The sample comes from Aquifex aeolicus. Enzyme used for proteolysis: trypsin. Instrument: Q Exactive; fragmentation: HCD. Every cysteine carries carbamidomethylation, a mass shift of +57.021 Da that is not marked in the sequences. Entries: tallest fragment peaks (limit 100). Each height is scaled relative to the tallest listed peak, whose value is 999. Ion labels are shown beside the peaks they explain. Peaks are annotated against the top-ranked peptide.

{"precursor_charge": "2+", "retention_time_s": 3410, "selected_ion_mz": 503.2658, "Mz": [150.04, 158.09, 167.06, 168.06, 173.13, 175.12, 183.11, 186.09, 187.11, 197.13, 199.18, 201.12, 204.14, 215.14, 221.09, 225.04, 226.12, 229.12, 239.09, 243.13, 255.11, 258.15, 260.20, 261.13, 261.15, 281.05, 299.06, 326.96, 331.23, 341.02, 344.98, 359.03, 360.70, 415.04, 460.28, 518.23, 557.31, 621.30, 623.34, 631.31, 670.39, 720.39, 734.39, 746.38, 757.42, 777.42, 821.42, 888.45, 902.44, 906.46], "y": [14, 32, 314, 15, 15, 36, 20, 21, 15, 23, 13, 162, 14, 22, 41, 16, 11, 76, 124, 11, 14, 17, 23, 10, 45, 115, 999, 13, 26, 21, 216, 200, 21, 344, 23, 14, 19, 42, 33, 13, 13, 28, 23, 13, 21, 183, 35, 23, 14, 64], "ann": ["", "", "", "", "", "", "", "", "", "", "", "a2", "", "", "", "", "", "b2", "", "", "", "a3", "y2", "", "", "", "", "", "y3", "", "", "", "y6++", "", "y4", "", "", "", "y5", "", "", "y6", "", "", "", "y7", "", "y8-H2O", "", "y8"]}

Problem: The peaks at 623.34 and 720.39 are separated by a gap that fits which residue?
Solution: The two peaks differ by 97.05; this matches proline (P), residue mass 97.05.

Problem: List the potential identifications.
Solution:
#1 VEGPYEALK - secure

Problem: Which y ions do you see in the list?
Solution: y2, y3, y4, y5, y6, y7 and y8.

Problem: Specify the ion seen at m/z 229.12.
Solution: m/z 229.12 is due to b2, that is, the first 2 residues (VE), charge 1+.

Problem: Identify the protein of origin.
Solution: Uncharacterized protein aq_171 (aq_171, O66558), residues 155 to 163.

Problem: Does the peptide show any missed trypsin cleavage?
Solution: None.